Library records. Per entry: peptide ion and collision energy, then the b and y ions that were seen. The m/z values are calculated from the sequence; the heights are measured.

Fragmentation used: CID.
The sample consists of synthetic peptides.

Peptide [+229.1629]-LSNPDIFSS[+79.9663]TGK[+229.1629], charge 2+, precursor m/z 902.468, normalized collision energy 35
MZ=343.254|INT=70 b1
MZ=376.276|INT=210 y1
MZ=430.286|INT=60 b2
MZ=433.297|INT=60 y2
MZ=468.225|INT=10 y6 2+
MZ=524.768|INT=20 y7 2+
MZ=534.345|INT=120 y3
MZ=544.329|INT=140 b3
MZ=582.281|INT=30 y8 2+
MZ=641.382|INT=20 b4
MZ=687.829|INT=20 y10 2+
MZ=701.343|INT=80 y4
MZ=731.345|INT=50 y11 2+
MZ=756.409|INT=350 b5
MZ=788.375|INT=40 y5
MZ=869.493|INT=999 b6
MZ=935.444|INT=60 y6
MZ=1016.561|INT=100 b7
MZ=1048.528|INT=110 y7
MZ=1103.593|INT=50 b8
MZ=1163.555|INT=30 y8
MZ=1260.607|INT=100 y9
MZ=1371.640|INT=10 b10
MZ=1374.650|INT=20 y10
MZ=1428.661|INT=50 b11
MZ=1461.682|INT=50 y11

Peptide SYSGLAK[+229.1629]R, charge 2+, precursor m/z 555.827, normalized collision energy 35
MZ=175.119|INT=280 y1
MZ=251.103|INT=100 b2
MZ=338.135|INT=60 b3
MZ=358.753|INT=80 y4 2+
MZ=387.263|INT=80 y5 2+
MZ=395.156|INT=40 b4
MZ=430.779|INT=270 y6 2+
MZ=468.771|INT=90 b7 2+
MZ=508.240|INT=220 b5
MZ=512.311|INT=999 y7 2+
MZ=532.377|INT=240 y2
MZ=579.277|INT=20 b6
MZ=603.414|INT=100 y3
MZ=716.498|INT=50 y4
MZ=773.519|INT=80 y5
MZ=860.552|INT=160 y6
MZ=936.535|INT=380 b7

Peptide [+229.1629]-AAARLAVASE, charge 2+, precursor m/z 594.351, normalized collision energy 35
MZ=235.092|INT=246 y2
MZ=301.207|INT=285 b1
MZ=306.130|INT=78 y3
MZ=356.737|INT=169 b5 2+
MZ=372.244|INT=195 b2
MZ=373.214|INT=39 y7 2+
MZ=392.256|INT=467 b6 2+
MZ=405.198|INT=39 y4
MZ=408.732|INT=13 y8 2+
MZ=441.790|INT=545 b7 2+
MZ=443.282|INT=195 b3
MZ=444.251|INT=65 y9 2+
MZ=476.235|INT=78 y5
MZ=477.308|INT=999 b8 2+
MZ=520.824|INT=818 b9 2+
MZ=599.383|INT=65 b4
MZ=712.467|INT=52 b5
MZ=745.420|INT=104 y7
MZ=783.504|INT=156 b6
MZ=816.457|INT=208 y8
MZ=882.572|INT=285 b7
MZ=887.495|INT=519 y9
MZ=953.609|INT=246 b8
MZ=1040.641|INT=65 b9

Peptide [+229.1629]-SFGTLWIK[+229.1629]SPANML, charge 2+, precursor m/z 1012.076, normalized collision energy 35
MZ=317.202|INT=50 b1
MZ=464.271|INT=80 b2
MZ=521.292|INT=70 b3
MZ=545.275|INT=60 y5
MZ=622.340|INT=230 b4
MZ=632.307|INT=70 y6
MZ=696.426|INT=330 b8 2+
MZ=701.410|INT=20 y10 2+
MZ=735.424|INT=350 b5
MZ=739.942|INT=310 b9 2+
MZ=751.934|INT=20 y11 2+
MZ=780.445|INT=10 y12 2+
MZ=788.469|INT=40 b10 2+
MZ=823.987|INT=390 b11 2+
MZ=853.979|INT=50 y13 2+
MZ=881.009|INT=809 b12 2+
MZ=921.503|INT=420 b6
MZ=946.529|INT=999 b13 2+
MZ=989.565|INT=689 y7
MZ=1034.587|INT=240 b7
MZ=1102.649|INT=280 y8
MZ=1288.729|INT=300 y9
MZ=1391.845|INT=210 b8
MZ=1401.812|INT=80 y10
MZ=1478.877|INT=150 b9
MZ=1502.860|INT=40 y11
MZ=1559.882|INT=90 y12
MZ=1706.950|INT=50 y13

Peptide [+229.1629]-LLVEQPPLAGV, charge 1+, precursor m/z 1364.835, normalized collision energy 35
MZ=456.282|INT=110 y5
MZ=553.334|INT=230 y6
MZ=555.407|INT=140 b3
MZ=681.393|INT=10 y7
MZ=684.449|INT=270 b4
MZ=812.508|INT=999 b5
MZ=909.504|INT=100 y9
MZ=1119.698|INT=210 b8
MZ=1190.735|INT=529 b9
MZ=1247.756|INT=100 b10

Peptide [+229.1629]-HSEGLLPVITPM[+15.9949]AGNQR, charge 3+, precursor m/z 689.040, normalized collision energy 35
MZ=303.178|INT=10 y2
MZ=320.666|INT=20 b4 2+
MZ=367.229|INT=10 b1
MZ=377.208|INT=100 b5 2+
MZ=395.187|INT=200 y7 2+
MZ=417.220|INT=20 y3
MZ=433.750|INT=260 b6 2+
MZ=445.711|INT=50 y8 2+
MZ=474.242|INT=40 y4
MZ=482.277|INT=110 b7 2+
MZ=502.253|INT=50 y9 2+
MZ=531.811|INT=470 b8 2+
MZ=545.279|INT=40 y5
MZ=588.353|INT=470 b9 2+
MZ=600.314|INT=999 y11 2+
MZ=638.877|INT=709 b10 2+
MZ=640.325|INT=210 b4
MZ=656.856|INT=60 y12 2+
MZ=753.409|INT=120 b5
MZ=760.921|INT=40 b12 2+
MZ=789.367|INT=450 y7
MZ=796.439|INT=50 b13 2+
MZ=806.430|INT=10 y15 2+
MZ=824.950|INT=10 b14 2+
MZ=866.493|INT=539 b6
MZ=890.415|INT=300 y8
MZ=1003.499|INT=100 y9
MZ=1062.615|INT=40 b8
MZ=1102.567|INT=20 y10
MZ=1175.699|INT=20 b9
MZ=1199.620|INT=90 y11
MZ=1276.746|INT=30 b10

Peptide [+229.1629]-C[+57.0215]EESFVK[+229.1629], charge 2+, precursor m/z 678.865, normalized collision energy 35
MZ=376.276|INT=929 y1
MZ=390.201|INT=310 b1
MZ=475.344|INT=420 y2
MZ=519.243|INT=659 b2
MZ=622.413|INT=360 y3
MZ=648.286|INT=989 b3
MZ=709.445|INT=999 y4
MZ=735.318|INT=330 b4
MZ=838.487|INT=639 y5
MZ=882.386|INT=589 b5
MZ=967.530|INT=509 y6
MZ=981.455|INT=839 b6

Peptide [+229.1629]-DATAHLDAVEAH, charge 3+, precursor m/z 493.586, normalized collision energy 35
MZ=156.077|INT=120 y1
MZ=227.114|INT=130 y2
MZ=228.116|INT=20 y4 2+
MZ=345.197|INT=60 b1
MZ=356.156|INT=40 y3
MZ=363.193|INT=779 b5 2+
MZ=377.690|INT=30 y7 2+
MZ=416.234|INT=30 b2
MZ=419.735|INT=200 b6 2+
MZ=446.220|INT=150 y8 2+
MZ=455.225|INT=629 y4
MZ=477.248|INT=400 b7 2+
MZ=481.738|INT=70 y9 2+
MZ=512.767|INT=509 b8 2+
MZ=517.282|INT=40 b3
MZ=526.262|INT=110 y5
MZ=532.262|INT=10 y10 2+
MZ=562.301|INT=230 b9 2+
MZ=567.781|INT=40 y11 2+
MZ=588.319|INT=470 b4
MZ=626.822|INT=999 b10 2+
MZ=641.289|INT=350 y6
MZ=662.341|INT=629 b11 2+
MZ=725.378|INT=90 b5
MZ=754.373|INT=250 y7
MZ=838.462|INT=20 b6

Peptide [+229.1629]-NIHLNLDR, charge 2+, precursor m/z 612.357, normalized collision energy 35
MZ=175.119|INT=110 y1
MZ=290.146|INT=30 y2
MZ=344.213|INT=360 b1
MZ=354.224|INT=60 b4 2+
MZ=403.230|INT=30 y3
MZ=411.245|INT=340 b5 2+
MZ=457.297|INT=340 b2
MZ=467.787|INT=170 b6 2+
MZ=517.273|INT=200 y4
MZ=525.301|INT=370 b7 2+
MZ=594.356|INT=400 b3
MZ=630.357|INT=200 y5
MZ=707.440|INT=230 b4
MZ=767.416|INT=430 y6
MZ=821.483|INT=110 b5
MZ=880.500|INT=170 y7
MZ=934.567|INT=60 b6
MZ=1049.594|INT=999 b7

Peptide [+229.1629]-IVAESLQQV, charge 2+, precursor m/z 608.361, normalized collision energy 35
MZ=246.145|INT=279 y2
MZ=343.254|INT=82 b1
MZ=374.203|INT=164 y3
MZ=442.323|INT=131 b2
MZ=487.287|INT=66 y4
MZ=513.360|INT=131 b3
MZ=574.320|INT=164 y5
MZ=642.402|INT=393 b4
MZ=703.362|INT=49 y6
MZ=729.434|INT=229 b5
MZ=774.399|INT=82 y7
MZ=842.518|INT=933 b6
MZ=873.468|INT=66 y8
MZ=970.577|INT=999 b7
MZ=1098.636|INT=16 b8

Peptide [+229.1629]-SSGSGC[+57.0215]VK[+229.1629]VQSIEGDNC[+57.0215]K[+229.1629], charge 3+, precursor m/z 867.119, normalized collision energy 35
MZ=317.202|INT=50 b1
MZ=376.276|INT=130 y1
MZ=404.234|INT=30 b2
MZ=461.256|INT=30 b3
MZ=536.306|INT=70 y2
MZ=548.288|INT=20 b4
MZ=605.309|INT=60 b5
MZ=611.337|INT=549 b8 2+
MZ=650.349|INT=699 y3
MZ=660.871|INT=400 b9 2+
MZ=689.845|INT=40 y10 2+
MZ=724.900|INT=549 b10 2+
MZ=765.340|INT=160 b6
MZ=768.416|INT=480 b11 2+
MZ=822.398|INT=460 y5
MZ=824.958|INT=250 b12 2+
MZ=889.480|INT=440 b13 2+
MZ=918.008|INT=70 y12 2+
MZ=951.440|INT=270 y6
MZ=975.504|INT=999 b15 2+
MZ=998.024|INT=20 y13 2+
MZ=1026.535|INT=60 y14 2+
MZ=1032.525|INT=110 b16 2+
MZ=1064.524|INT=100 y7
MZ=1098.561|INT=70 y16 2+
MZ=1112.541|INT=30 b17 2+
MZ=1142.077|INT=220 y17 2+
MZ=1151.556|INT=190 y8
MZ=1221.666|INT=859 b8
MZ=1279.615|INT=50 y9
MZ=1320.735|INT=30 b9
MZ=1378.683|INT=70 y10
MZ=1448.793|INT=20 b10
MZ=1777.952|INT=20 b13
MZ=1950.000|INT=10 b15

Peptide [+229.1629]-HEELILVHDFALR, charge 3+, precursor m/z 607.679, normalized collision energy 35
MZ=175.119|INT=20 y1
MZ=248.639|INT=50 b2 2+
MZ=253.658|INT=40 y4 2+
MZ=288.203|INT=20 y2
MZ=313.161|INT=120 b3 2+
MZ=359.240|INT=70 y3
MZ=367.229|INT=50 b1
MZ=369.703|INT=579 b4 2+
MZ=379.701|INT=619 y6 2+
MZ=426.245|INT=639 b5 2+
MZ=429.235|INT=230 y7 2+
MZ=482.787|INT=380 b6 2+
MZ=485.777|INT=320 y8 2+
MZ=496.272|INT=40 b2
MZ=506.309|INT=350 y4
MZ=532.321|INT=120 b7 2+
MZ=542.319|INT=160 y9 2+
MZ=598.861|INT=230 y10 2+
MZ=600.851|INT=60 b8 2+
MZ=621.336|INT=539 y5
MZ=625.314|INT=190 b3
MZ=658.364|INT=270 b9 2+
MZ=663.382|INT=30 y11 2+
MZ=727.904|INT=80 y12 2+
MZ=731.898|INT=120 b10 2+
MZ=738.398|INT=430 b4
MZ=758.394|INT=999 y6
MZ=767.417|INT=130 b11 2+
MZ=823.959|INT=140 b12 2+
MZ=851.482|INT=380 b5
MZ=857.463|INT=410 y7
MZ=964.567|INT=230 b6
MZ=970.547|INT=200 y8
MZ=1063.635|INT=250 b7
MZ=1083.631|INT=20 y9